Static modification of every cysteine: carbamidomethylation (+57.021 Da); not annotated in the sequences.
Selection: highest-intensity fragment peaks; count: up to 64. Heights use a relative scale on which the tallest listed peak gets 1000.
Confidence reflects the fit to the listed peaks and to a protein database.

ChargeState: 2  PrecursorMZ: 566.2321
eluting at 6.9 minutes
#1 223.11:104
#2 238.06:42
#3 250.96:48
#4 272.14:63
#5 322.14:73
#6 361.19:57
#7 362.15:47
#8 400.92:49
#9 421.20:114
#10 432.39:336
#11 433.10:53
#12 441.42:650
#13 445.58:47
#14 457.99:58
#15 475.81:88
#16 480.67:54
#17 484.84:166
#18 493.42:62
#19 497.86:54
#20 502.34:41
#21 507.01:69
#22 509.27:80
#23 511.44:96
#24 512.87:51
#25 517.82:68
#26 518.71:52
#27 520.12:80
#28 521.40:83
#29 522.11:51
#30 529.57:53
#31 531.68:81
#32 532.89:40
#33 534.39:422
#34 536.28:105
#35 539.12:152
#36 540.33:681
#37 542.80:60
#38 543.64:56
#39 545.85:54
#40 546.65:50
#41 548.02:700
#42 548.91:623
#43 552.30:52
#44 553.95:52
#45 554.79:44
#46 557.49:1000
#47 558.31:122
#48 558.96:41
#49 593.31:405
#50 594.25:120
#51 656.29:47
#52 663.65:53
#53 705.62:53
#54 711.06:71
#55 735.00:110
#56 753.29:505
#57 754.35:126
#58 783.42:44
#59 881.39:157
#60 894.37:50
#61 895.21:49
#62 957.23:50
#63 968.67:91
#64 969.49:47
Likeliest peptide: YSQCGDVM(ox)R, probability 0.99
Modifications: oxidation on M8; Intensity explained: 46%; Bonds covered: 7 of 8; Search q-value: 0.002; Measured neutral mass: 1130.450 Da; Cleavage: one end was not made by the enzyme
Marked peaks:
ion	m/z
a2	223.11
y2	322.14
b3-H2O	361.19
y3	421.20
y7-H2O 2+	432.39
y7 2+	441.42
y8-H2O 2+	475.81
y8 2+	484.84
b4-NH3	522.11
y4	536.28
b4	539.12
precursor-H2O 2+	557.49
y5	593.31
y5 M+1	594.25
y6	753.29
y6 M+1	754.35
y7	881.39

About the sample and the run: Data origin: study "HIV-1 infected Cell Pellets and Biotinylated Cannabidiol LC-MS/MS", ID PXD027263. This sample is of Homo sapiens origin. Recorded for this sample: strain: U1 (HIV-1 infected promonocytic cell line); material: cell lysate, PMA-differentiated monocyte-derived macrophages; treatment: D-biotin (control bait); extract: streptavidin pull-down, low salt wash (TNE50 + 0.1% NP40). Cleaved with trypsin. Mass spectrometer: Orbitrap Fusion. Fragmentation method: CID. Fragment tolerance: 0.5 m/z.